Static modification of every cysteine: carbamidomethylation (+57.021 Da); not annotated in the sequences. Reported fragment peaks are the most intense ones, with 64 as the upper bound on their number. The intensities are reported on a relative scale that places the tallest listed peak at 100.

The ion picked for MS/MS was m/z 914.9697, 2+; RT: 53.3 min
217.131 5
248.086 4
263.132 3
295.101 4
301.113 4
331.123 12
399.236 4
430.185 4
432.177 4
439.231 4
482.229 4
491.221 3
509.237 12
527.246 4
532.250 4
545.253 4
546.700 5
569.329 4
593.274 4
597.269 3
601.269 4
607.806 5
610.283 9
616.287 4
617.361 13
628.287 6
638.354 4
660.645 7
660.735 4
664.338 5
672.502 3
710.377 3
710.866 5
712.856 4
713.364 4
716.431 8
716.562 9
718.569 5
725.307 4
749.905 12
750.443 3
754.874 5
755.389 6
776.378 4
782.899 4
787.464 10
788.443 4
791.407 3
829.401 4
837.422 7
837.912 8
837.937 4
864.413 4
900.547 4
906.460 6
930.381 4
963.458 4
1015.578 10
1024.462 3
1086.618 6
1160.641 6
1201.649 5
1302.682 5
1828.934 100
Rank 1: EGGSPVTDADLAVDTLLR - 99%
Modified residues: none
Chemical formula: C77H129N21O30
Calculated mass: 1827.9214 Da
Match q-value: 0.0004
Protein's organism: Caulobacter vibrioides
Order not fixed by the main ion series: E1-S4, P5-V6, D14-R18
Assigned peaks: b(4) = 331.123 | b(6)-H2O = 509.237 | b(6) = 527.246 | b(7)-H2O = 610.283 | y(5) = 617.361 | b(7) = 628.287 | y(6) = 716.431 | b(8)-H2O = 725.307 | y(14)++ = 749.905 | y(7) = 787.464 | y(8) = 900.547 | p-NH3++ = 906.460 | y(9) = 1015.578 | b(11)-H2O = 1024.462 | y(10) = 1086.618 | y(11) = 1201.649 | y(12) = 1302.682 | p = 1828.934

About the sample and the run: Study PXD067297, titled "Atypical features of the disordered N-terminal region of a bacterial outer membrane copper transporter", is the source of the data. Sample: Caulobacter vibrioides NA1000. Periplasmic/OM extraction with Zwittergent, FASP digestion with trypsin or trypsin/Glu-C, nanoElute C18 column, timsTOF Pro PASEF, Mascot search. Sample conditions: strain: NA1000; medium: PYE. For digestion, trypsin was used. The measurements were made on timsTOF Pro.